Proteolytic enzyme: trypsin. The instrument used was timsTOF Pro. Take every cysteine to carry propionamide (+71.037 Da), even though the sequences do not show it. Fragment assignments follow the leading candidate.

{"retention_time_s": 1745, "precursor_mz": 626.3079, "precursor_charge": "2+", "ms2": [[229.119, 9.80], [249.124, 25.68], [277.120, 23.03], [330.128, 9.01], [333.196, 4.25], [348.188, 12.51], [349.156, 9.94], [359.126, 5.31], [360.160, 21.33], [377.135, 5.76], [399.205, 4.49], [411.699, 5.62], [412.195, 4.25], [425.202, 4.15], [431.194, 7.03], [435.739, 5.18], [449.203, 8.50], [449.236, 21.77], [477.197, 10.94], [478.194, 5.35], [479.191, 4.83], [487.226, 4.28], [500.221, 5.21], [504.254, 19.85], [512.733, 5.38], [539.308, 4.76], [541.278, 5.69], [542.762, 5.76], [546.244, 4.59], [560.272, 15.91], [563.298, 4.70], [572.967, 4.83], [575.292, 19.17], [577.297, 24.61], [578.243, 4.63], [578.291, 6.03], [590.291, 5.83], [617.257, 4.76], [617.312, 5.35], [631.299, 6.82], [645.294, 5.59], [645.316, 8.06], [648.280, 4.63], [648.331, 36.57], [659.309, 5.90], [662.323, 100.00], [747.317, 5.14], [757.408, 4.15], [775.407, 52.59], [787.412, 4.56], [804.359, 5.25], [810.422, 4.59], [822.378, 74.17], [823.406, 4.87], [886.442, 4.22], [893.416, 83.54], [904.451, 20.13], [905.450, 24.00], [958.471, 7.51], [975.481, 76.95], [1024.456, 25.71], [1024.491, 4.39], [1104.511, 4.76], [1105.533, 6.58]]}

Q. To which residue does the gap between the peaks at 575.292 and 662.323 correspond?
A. With a residue mass of 87.032, serine (S) matches the gap of 87.031.

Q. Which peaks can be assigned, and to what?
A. 249.124 is a2, 277.120 is b2, 330.128 is int EAE, 449.203 is a4, 477.197 is b4, 487.226 is y4-NH3, 504.254 is y4, 575.292 is y5, 590.291 is b5, 645.294 is y6-NH3, 659.309 is b6-H2O, 662.323 is y6, 757.408 is y7-H2O, 775.407 is y7, 886.442 is y8-H2O, 904.451 is y8, 958.471 is y9-NH3, 975.481 is y9

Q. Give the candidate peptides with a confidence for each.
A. FEAELSANQSR
How sure: secure, 99%
Alternative assignments: n/a

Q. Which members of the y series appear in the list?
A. y4, y5, y6, y7, y8 and y9.

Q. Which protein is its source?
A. Spectrin alpha chain, non-erythrocytic 1 (SPTAN1, Q13813), residues 617 to 627.